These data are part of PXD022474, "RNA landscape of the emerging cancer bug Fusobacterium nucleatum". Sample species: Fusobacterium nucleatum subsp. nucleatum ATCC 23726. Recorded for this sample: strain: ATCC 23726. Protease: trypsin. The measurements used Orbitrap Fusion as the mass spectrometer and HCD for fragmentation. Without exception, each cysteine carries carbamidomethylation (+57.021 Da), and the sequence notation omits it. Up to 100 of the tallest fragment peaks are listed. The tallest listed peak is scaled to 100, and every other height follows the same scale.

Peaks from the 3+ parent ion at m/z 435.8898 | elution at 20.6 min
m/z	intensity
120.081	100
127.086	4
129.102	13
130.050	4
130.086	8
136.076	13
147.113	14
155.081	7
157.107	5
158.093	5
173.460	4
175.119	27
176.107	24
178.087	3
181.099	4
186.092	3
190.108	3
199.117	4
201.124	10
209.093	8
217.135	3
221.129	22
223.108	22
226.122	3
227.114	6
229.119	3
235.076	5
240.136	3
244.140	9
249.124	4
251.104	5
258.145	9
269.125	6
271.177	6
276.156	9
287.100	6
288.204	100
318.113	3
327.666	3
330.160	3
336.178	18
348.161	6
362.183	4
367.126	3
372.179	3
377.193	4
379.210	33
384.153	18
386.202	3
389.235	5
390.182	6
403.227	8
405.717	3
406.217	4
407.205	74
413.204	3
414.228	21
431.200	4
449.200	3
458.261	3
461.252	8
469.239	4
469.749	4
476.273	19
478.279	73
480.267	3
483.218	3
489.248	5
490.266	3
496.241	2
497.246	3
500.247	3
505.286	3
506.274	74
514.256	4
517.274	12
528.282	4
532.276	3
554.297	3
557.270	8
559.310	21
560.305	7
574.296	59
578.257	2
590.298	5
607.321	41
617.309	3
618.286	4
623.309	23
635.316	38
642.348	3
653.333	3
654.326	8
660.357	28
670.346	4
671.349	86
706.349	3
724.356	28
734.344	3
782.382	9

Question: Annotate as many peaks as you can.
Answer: 288.204 [y2]; 671.349 [y6]; 407.205 [b3]; 506.274 [b4]; 478.279 [a4]; 574.296 [y5]; 607.321 [a5]; 635.316 [b5]; 379.210 [a3]; 175.119 [y1]; 223.108 [SY-28 internal]; 336.178 [y6^2]; 384.153 [PGND internal]; 136.076 [imm(Y)]; 517.274 [y4]; 201.124 [VE-28 internal]; 782.382 [y7-18]; 244.140 [b2]; 557.270 [y5-17]; 654.326 [y6-17]; 403.227 [y3]; 155.081 [PG internal]; 227.114 [b2-17]; 271.177 [y2-17]; 269.125 [PGN internal]; 287.100 [GND internal]; 390.182 [b3-17]; 158.093 [y1-17]; 251.104 [SY internal]; 157.107 [y1-18]; 489.248 [b4-17]; 618.286 [b5-17]; 127.086 [PG-28 internal]; 500.247 [y4-17]; 229.119 [VE internal]; 617.309 [b5-18]; 386.202 [y3-17]; 327.666 [y6-17^2]; 653.333 [y6-18]

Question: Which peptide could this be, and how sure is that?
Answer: RSYVEPGNDLR
Probability correct: 99%
Competing matches: nothing close

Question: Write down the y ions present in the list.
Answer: y1, y2, y3, y4, y5 and y6.

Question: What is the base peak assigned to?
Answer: The signal at m/z 288.204 corresponds to y2, namely the last 2 residues (LR), charge 1+.